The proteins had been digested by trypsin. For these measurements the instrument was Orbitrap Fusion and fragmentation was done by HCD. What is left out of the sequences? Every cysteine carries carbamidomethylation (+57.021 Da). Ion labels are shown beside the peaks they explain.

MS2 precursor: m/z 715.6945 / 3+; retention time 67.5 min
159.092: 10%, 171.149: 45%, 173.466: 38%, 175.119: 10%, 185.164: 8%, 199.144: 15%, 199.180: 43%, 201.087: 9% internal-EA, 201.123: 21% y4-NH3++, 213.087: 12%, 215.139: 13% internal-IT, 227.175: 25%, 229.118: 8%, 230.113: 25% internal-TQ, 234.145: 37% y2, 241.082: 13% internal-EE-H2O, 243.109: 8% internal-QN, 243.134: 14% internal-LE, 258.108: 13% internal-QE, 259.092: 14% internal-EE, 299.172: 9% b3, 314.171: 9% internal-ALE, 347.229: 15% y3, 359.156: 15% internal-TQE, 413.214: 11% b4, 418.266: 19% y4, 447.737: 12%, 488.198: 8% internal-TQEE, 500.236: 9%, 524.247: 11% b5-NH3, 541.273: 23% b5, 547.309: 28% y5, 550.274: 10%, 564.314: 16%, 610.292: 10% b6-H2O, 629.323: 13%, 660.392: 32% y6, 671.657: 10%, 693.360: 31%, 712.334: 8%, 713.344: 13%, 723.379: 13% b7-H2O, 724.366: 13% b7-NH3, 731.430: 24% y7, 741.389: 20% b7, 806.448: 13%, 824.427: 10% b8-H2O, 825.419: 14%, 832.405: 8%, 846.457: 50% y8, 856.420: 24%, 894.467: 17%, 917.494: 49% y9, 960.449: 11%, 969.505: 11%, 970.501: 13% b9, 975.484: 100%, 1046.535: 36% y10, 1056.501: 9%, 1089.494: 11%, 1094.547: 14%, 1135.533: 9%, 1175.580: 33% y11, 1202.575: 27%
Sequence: LGQNQSITQEEADALEAISK (confident, 99%)
Mods: none
Explained intensity: 51%
Cleavages seen: 14 of 19
Precursor neutral mass: 2144.062 Da
Order not shown by the fragments: L1-Q3, S6-I7, T8-Q9, S19-K20